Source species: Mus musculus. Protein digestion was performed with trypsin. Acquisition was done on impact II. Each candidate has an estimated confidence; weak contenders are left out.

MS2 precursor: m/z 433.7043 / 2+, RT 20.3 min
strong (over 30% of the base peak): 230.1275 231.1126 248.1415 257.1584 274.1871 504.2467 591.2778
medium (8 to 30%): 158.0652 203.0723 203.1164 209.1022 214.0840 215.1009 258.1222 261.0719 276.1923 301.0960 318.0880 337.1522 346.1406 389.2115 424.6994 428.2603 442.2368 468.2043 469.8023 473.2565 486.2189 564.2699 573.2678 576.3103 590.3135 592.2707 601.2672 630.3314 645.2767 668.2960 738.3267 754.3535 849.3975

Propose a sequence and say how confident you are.
QFSDDVR (98%)

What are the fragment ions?
  274.1871 y(2)+
  389.2115 y(3)+
  504.2467 y(4)+
  591.2778 y(5)+
  257.1584 y(2)-NH3+
  573.2678 y(5)-H2O+
  258.1222 b(2)-H2O+
  346.1406 b(3)-NH3+
  248.1415 a(2)+
  424.6994 precursor-H2O++
  215.1009 internal DV

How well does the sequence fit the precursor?
Computed m/z 433.7038, giving +1.2 ppm error.

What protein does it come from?
Collagen alpha-3(VI) chain (Col6a3, E9PWQ3), residues 878 to 884.

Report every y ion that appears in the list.
y2, y3, y4 and y5.